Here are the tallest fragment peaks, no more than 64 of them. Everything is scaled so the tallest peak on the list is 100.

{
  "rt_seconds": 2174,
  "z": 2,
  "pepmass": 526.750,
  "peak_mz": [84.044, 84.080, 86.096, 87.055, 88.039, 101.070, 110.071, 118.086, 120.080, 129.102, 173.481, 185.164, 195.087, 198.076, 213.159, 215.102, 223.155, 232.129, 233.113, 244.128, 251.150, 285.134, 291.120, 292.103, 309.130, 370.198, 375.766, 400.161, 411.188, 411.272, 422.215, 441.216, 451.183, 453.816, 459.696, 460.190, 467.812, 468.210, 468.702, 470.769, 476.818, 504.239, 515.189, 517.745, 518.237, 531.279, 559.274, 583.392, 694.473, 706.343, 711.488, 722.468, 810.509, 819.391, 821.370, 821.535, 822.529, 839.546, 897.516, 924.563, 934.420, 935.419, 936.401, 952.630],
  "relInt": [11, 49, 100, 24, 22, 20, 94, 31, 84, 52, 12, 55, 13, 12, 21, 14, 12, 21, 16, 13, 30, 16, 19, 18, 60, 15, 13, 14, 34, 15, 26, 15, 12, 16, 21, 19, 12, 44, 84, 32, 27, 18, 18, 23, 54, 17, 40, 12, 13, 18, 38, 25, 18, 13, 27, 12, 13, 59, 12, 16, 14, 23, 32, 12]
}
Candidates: {"NGHIHFDNV": "99%"}
Mods: none | Formula: C46H65N15O14 | Calculated mass: 1051.4835 Da | Bond coverage: 7 of 8 | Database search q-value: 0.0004 | Source protein: Metal cation symporter ZIP8 (SLC39A8, Q9C0K1) | Organism: Homo sapiens | Measured neutral mass: 1051.485 Da | Order not fixed by the main ion series: N1-G2
Annotation:
| m/z | ion |
|---|---|
| 86.096 | imm(L/I) |
| 87.055 | a1+ |
| 88.039 | imm(D) |
| 110.071 | imm(H) |
| 118.086 | y1+ |
| 120.080 | imm(F) |
| 195.087 | internal GH |
| 215.102 | y2-NH3+ |
| 223.155 | internal HI-CO |
| 232.129 | y2+ |
| 251.150 | internal HI |
| 285.134 | internal HF |
| 291.120 | b3-H2O+ |
| 292.103 | b3-NH3+ |
| 309.130 | b3+ |
| 400.161 | internal HFD |
| 411.188 | b7++ |
| 422.215 | b4+ |
| 441.216 | y7++ |
| 459.696 | b8-NH3++ |
| 468.210 | b8++ |
| 517.745 | p-H2O++ |
| 518.237 | p-NH3++ |
| 531.279 | a5+ |
| 559.274 | b5+ |
| 706.343 | b6+ |
| 821.370 | b7+ |
| 935.419 | b8+ |
Further peaks fit a co-eluting peptide: VLQKRPVIV, charge 2, m/z 526.35; its peaks: b2+ 213.159, y5+ 583.392, y6+ 711.488, b6+ 722.468, b7+ 821.535, y7+ 839.546, y8+ 952.630

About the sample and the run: The sample is from Homo sapiens. Experimental condition: run type: fraction series; strain: SK-N-MC expressing HLA-A*02:01; material: cells; health: Ewing sarcoma; treatment: interferon gamma; dose: 100 IU/mL; time: 24 h; extract: HLA class I peptides (bb7.2 immunoprecipitation); fraction: 6. Which protease was used? None; the peptides were measured undigested. The instrument was Orbitrap Fusion, and the fragmentation method was HCD.